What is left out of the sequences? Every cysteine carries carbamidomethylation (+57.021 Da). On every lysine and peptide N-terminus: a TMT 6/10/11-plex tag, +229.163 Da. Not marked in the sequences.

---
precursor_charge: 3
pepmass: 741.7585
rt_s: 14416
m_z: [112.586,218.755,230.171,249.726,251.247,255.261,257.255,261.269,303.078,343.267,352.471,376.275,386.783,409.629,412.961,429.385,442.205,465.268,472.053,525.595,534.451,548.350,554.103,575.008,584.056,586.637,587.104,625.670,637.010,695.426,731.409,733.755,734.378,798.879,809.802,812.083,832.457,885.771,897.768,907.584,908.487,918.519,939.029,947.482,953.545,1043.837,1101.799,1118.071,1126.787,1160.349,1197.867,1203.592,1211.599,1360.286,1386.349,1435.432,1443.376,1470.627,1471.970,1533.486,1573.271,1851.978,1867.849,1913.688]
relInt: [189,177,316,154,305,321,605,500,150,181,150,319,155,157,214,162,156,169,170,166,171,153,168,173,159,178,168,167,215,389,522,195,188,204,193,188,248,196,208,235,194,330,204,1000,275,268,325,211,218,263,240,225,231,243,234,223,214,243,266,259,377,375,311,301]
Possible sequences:
1) AWMITDAGQIIVATFK, 0.90
Modifications: only the fixed ones
Chemical formula: C98[13C]8H169N21[15N]2O26S
Calculated monoisotopic mass: 2222.2539 Da
Error: -0.1 ppm
Protein: Uncharacterized protein (MGAL_10B069891, A0A8B6E7E0)
Protein's organism: Mytilus galloprovincialis
Explained peaks: y1 = 376.275; y4 = 695.426; y6 = 907.584; b4 = 731.409; b5 = 832.457; b6 = 947.482; b9 = 1203.592; whole tag = 230.171

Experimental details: The origin of the sample is Mytilus galloprovincialis. Experimental condition: run type: fraction series; material: gills; mixed conditions: control, solvent control (acetone) and TDCPP 10 µg/L at 7 and 28 days; extract: high pH reversed-phase peptide fraction; fraction: fraction 8. The peptides result from digestion with trypsin. Mass spectrometer used: LTQ Orbitrap Elite.